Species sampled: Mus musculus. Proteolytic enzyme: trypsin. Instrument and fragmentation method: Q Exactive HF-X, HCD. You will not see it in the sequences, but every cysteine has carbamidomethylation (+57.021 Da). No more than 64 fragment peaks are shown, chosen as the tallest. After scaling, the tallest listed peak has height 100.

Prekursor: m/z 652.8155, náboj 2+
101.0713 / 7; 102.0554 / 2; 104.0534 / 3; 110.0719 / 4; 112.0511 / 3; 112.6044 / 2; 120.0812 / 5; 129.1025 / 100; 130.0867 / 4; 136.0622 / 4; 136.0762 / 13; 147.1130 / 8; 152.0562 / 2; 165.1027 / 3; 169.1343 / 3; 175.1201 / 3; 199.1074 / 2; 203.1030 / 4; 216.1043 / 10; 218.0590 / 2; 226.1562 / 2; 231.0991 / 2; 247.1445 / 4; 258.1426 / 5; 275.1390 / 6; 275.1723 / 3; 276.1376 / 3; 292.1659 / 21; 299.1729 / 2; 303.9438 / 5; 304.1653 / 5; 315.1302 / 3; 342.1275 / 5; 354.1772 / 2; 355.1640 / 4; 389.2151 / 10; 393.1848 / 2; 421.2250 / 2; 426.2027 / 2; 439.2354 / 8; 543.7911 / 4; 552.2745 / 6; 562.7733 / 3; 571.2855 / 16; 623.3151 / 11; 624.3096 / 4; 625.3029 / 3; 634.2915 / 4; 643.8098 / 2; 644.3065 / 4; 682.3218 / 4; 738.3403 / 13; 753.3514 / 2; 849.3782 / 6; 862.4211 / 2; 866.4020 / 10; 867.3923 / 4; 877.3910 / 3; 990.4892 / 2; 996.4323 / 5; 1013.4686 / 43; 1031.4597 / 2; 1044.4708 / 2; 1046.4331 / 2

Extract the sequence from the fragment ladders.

Precursor neutral mass is 1303.616 Da (m/z 652.8155, charge state 2+).

y series, reading in from the C-terminus, initial value water plus a proton (19.018):
y1 147.1130: +128.0952 = K
y2 275.1723: +128.0593 = Q
y3 389.2151: +114.0428 = N
y4 552.2745: +163.0594 = Y
y5 623.3151: +71.0406 = A
y6 738.3403: +115.0252 = D
y7 866.4020: +128.0617 = Q
y8 1013.4686: +147.0666 = F
Last y ion to whole peptide (MH+): 291.16 = possibly K + Y

Take a proton (1.007) as the start and read the b series from the N-terminus:
b2 292.1659: +291.1586 = possibly K + Y
b3 439.2354: +147.0695 = F
b5 682.3218: +243.0864 = possibly D + Q, or E + N, or G + W
b6 753.3514: +71.0296 = A

These singly charged ions give only part of the sequence: [291.1586 Da]FQDAYNQK.

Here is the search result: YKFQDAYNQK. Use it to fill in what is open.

YK weighs 291.158, for the gap of 291.1586.
Its calculated mass is 1303.620 Da, and the precursor gives 1303.616.

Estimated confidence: very strong
Ion assignments: 101.0713 = imm(Q) | 120.0812 = imm(F) | 129.1025 = y1-H2O | 130.0867 = y1-NH3 | 136.0762 = imm(Y) | 147.1130 = y1 | 258.1426 = y2-NH3 | 275.1390 = b2-NH3 | 275.1723 = y2 | 292.1659 = b2 | 315.1302 = internal-QDA | 389.2151 = y3 | 421.2250 = b3-H2O | 439.2354 = b3 | 552.2745 = y4 | 562.7733 = y9-NH3^2+ | 571.2855 = y9^2+ | 623.3151 = y5 | 643.8098 = precursor-H2O^2+ | 644.3065 = precursor-NH3^2+ | 682.3218 = b5 | 738.3403 = y6 | 753.3514 = b6 | 849.3782 = y7-NH3 | 866.4020 = y7 | 1013.4686 = y8